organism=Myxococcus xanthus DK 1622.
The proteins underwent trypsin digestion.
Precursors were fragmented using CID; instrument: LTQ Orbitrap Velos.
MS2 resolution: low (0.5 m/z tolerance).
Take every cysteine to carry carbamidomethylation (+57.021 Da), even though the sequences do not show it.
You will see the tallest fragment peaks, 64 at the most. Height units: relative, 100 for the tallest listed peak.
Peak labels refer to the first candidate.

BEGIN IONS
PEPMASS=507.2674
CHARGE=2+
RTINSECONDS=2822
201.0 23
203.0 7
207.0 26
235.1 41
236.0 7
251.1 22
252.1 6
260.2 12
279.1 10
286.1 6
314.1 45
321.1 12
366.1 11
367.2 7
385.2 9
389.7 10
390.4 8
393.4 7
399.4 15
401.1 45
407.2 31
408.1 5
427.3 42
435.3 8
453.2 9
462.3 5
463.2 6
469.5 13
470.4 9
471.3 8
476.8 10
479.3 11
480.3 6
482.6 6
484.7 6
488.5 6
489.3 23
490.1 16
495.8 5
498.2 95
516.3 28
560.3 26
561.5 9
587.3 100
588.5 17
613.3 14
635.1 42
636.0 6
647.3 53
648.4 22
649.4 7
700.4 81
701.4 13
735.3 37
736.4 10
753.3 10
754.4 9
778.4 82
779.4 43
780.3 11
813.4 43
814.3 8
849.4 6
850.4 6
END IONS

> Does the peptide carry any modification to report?
None to report.

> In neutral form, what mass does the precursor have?
Multiplying (m/z − 1.00728) by 2 gives a neutral mass of 1012.520 Da.

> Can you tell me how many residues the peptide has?
9 residues in total.

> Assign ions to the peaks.
401.1 = y3 +PER | 516.3 = y4 +D | 587.3 = y5 +A | 700.4 = y6 +I | 813.4 = y7 +I | 407.2 = y7^2+ | 201.0 = b2 +AE | 314.1 = b3 +I | 427.3 = b4 +I | 613.3 = b6 +AD | 498.2 = precursor-18^2+ | 588.5 = y5 M+1 | 701.4 = y6 M+1 | 814.3 = y7 M+1

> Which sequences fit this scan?
AEIIADPER
Probability: 99%

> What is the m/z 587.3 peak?
m/z 587.3 is identified as y5, representing the last 5 residues (ADPER), charge 1+.

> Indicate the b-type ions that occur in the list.
b2, b3, b4 and b6.